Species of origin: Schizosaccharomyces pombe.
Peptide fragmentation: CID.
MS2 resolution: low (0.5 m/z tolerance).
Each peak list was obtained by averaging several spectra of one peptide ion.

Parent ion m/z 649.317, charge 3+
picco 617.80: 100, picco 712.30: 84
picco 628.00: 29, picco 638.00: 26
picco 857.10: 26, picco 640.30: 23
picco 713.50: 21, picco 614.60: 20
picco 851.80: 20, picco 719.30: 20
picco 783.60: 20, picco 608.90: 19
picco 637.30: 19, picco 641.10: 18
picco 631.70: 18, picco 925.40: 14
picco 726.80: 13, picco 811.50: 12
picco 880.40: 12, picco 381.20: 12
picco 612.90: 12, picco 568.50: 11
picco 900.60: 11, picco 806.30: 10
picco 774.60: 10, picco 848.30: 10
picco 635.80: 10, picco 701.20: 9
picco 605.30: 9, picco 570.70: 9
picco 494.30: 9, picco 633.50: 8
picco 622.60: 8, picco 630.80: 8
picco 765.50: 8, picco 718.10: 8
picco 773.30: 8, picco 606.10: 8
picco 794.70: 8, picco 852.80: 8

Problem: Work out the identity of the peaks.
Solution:
381.20 → y3
494.30 → y4
712.30 → y6
811.50 → y7
925.40 → y8
570.70 → y10++
880.40 → y16++
719.30 → b7
806.30 → b8
617.80 → b12++
726.80 → b14++
783.60 → b15++
857.10 → b16++
900.60 → b17++
608.90 → b12-H2O++

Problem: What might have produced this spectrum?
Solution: SVQM(+15.99)SGLSSQNVAM(+15.99)IFSK (firm, 99%)

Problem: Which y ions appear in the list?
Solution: y3, y4, y6, y7, y8, y10 and y16.

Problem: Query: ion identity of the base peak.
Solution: m/z 617.80 = b12++; the first 12 residues (SVQMSGLSSQNV), charge 2+.

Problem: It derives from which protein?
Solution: Ornithine carbamoyltransferase, mitochondrial (arg3, P31317), residues 44 to 61.

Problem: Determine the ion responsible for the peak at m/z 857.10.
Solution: The ion observed at m/z 857.10 is b16++. It represents the first 16 residues (SVQMSGLSSQNVAMIF), charge 2+.